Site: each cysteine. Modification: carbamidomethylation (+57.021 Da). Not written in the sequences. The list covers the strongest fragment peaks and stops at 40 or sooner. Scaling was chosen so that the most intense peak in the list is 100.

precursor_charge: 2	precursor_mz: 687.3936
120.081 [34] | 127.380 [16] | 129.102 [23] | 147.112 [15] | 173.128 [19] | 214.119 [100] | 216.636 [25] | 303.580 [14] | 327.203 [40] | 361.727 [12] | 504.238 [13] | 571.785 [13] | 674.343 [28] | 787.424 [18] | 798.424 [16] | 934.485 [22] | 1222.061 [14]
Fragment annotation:
* 147.112 = y1
* 504.238 = y5
* 674.343 = y7
* 787.424 = y8
* 934.485 = y9
* 214.119 = b2
* 327.203 = b3
* 129.102 = y1-18
* 120.081 = F immonium
First choice: VNILFLGIDNAGK, firm
Calculated monoisotopic mass: 1372.7715 Da
Explained intensity: 70%
Backbone bonds with an ion: 7 of 12
Protein match: Small COPII coat GTPase SAR1 (H312_01388, A0A059F1M0)
Species: Anncaliia algerae
Observed mass: 1372.773 Da
Stretches of unproven order: V1-N2, G7-I8, D9-G12

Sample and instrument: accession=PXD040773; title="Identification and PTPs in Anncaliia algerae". The biological material was derived from Anncaliia algerae. Conditions of this sample: material: purified polar tubes from germinated spores; extract: sequential extract: 2.5% SDS, then 2.5% SDS with 100 mM DTT. Proteins were proteolysed with trypsin. Instrument = Q Exactive HF; fragmentation = HCD.